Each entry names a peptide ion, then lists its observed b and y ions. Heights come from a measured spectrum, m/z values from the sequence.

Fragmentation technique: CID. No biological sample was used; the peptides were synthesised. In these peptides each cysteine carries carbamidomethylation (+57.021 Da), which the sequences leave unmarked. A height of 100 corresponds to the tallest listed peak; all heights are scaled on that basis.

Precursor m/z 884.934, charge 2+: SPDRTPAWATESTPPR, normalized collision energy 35
mz: 369.224, int: 6 y(3)
mz: 456.220, int: 6 b(4)
mz: 470.272, int: 2 y(4)
mz: 522.759, int: 1 y(9)^2
mz: 557.304, int: 17 y(5)
mz: 558.278, int: 4 y(10)^2
mz: 654.321, int: 2 b(6)
mz: 657.328, int: 1 y(12)^2
mz: 686.347, int: 2 y(6)
mz: 700.826, int: 1 b(13)^2
mz: 725.358, int: 2 b(7)
mz: 735.378, int: 100 y(13)^2
mz: 787.394, int: 4 y(7)
mz: 792.892, int: 25 y(14)^2
mz: 797.878, int: 1 b(15)^2
mz: 841.418, int: 10 y(15)^2
mz: 858.432, int: 9 y(8)
mz: 911.437, int: 2 b(8)
mz: 982.474, int: 3 b(9)
mz: 1044.511, int: 6 y(9)
mz: 1083.522, int: 2 b(10)
mz: 1115.548, int: 2 y(10)
mz: 1212.601, int: 41 y(11)
mz: 1299.596, int: 2 b(12)
mz: 1313.648, int: 15 y(12)
mz: 1400.644, int: 10 b(13)
mz: 1594.750, int: 1 b(15)

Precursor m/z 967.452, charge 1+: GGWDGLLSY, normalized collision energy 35
mz: 301.130, int: 1 b(3)
mz: 382.197, int: 3 y(3)
mz: 416.156, int: 9 b(4)
mz: 473.178, int: 2 b(5)
mz: 495.281, int: 6 y(4)
mz: 552.303, int: 9 y(5)
mz: 586.262, int: 34 b(6)
mz: 667.330, int: 5 y(6)
mz: 699.346, int: 100 b(7)
mz: 786.378, int: 85 b(8)
mz: 853.409, int: 8 y(7)

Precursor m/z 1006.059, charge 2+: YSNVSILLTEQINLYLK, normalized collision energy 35
mz: 365.146, int: 3 b(3)
mz: 423.260, int: 23 y(3)
mz: 464.214, int: 7 b(4)
mz: 536.344, int: 12 y(4)
mz: 551.246, int: 3 b(5)
mz: 561.314, int: 1 y(9)^2
mz: 617.856, int: 1 y(10)^2
mz: 650.387, int: 33 y(5)
mz: 664.330, int: 11 b(6)
mz: 674.398, int: 2 y(11)^2
mz: 730.940, int: 1 y(12)^2
mz: 763.471, int: 24 y(6)
mz: 774.456, int: 4 y(13)^2
mz: 777.414, int: 15 b(7)
mz: 823.990, int: 1 y(14)^2
mz: 881.011, int: 2 y(15)^2
mz: 890.498, int: 21 b(8)
mz: 891.530, int: 40 y(7)
mz: 924.527, int: 2 y(16)^2
mz: 991.546, int: 10 b(9)
mz: 1020.572, int: 42 y(8)
mz: 1120.589, int: 6 b(10)
mz: 1121.620, int: 100 y(9)
mz: 1234.704, int: 66 y(10)
mz: 1248.647, int: 12 b(11)
mz: 1347.788, int: 68 y(11)
mz: 1361.731, int: 23 b(12)
mz: 1460.872, int: 10 y(12)
mz: 1475.774, int: 9 b(13)
mz: 1547.904, int: 24 y(13)
mz: 1588.858, int: 25 b(14)
mz: 1646.973, int: 2 y(14)
mz: 1751.921, int: 10 b(15)
mz: 1848.048, int: 2 y(16)
mz: 1865.005, int: 8 b(16)